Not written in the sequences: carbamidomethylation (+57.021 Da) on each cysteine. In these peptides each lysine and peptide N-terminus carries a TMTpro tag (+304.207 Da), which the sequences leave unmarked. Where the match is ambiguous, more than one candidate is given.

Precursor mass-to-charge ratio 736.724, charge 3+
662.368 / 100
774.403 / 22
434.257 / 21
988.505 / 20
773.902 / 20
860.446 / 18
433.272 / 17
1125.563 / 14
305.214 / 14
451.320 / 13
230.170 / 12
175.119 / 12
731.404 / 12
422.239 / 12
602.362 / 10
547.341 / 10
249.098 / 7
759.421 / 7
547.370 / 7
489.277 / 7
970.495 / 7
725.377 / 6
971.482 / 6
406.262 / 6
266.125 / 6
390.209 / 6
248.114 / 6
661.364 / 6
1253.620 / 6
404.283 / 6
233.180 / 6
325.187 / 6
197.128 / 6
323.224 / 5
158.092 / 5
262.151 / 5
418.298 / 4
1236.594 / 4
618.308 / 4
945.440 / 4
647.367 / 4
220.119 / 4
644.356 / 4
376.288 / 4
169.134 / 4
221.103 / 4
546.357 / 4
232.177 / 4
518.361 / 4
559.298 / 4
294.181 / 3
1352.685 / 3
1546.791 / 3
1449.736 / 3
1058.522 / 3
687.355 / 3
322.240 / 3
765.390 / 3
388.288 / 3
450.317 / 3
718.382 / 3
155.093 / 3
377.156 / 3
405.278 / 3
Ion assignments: 158.092 [y(1)-17] | 169.134 [int(PV-28)] | 175.119 [y(1)] | 197.128 [int(PV)] | 262.151 [y(2)] | 266.125 [int(QH)] | 294.181 [int(PPV)] | 305.214 [cleaved tag] | 325.187 [int(PVQ)] | 390.209 [y(3)] | 406.262 [a(1)] | 422.239 [int(PPVQ)] | 434.257 [b(1)] | 489.277 [y(4)] | 547.341 [b(2)] | 559.298 [int(PPVQH)] | 602.362 [y(5)] | 618.308 [y(10)-18^2+] | 644.356 [b(3)-18] | 662.368 [b(3)] | 687.355 [int(PPVQHQ)] | 725.377 [y(12)^2+] | 731.404 [y(6)] | 759.421 [b(4)] | 765.390 [y(13)-17^2+] | 773.902 [y(13)^2+] | 774.403 [y(13)^2+ iso1] | 860.446 [y(7)] | 970.495 [y(8)-18] | 971.482 [y(8)-17] | 988.505 [y(8)] | 1125.563 [y(9)] | 1236.594 [y(10)-17] | 1253.620 [y(10)] | 1352.685 [y(11)] | 1449.736 [y(12)] | 1546.791 [y(13)]
First choice: EIDPPVQHQEEIVQSR
Estimated confidence: 0.99
Other candidates: none close
Formula: C89[13C]7H155N25[15N]2O32; Theoretical neutral mass: 2207.1507 Da; Bonds covered: 15 of 15; From protein: Extracellular matrix protein 1 (Ecm1, Q62894); Organism: Rattus norvegicus; Observed mass: 2207.150 Da; Residues the ladder does not order: none

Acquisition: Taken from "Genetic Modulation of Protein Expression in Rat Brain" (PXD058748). Organism(s): Rattus norvegicus. Experimental condition: material: whole brain. Protease used: trypsin. Run on Orbitrap Fusion, fragmented with HCD.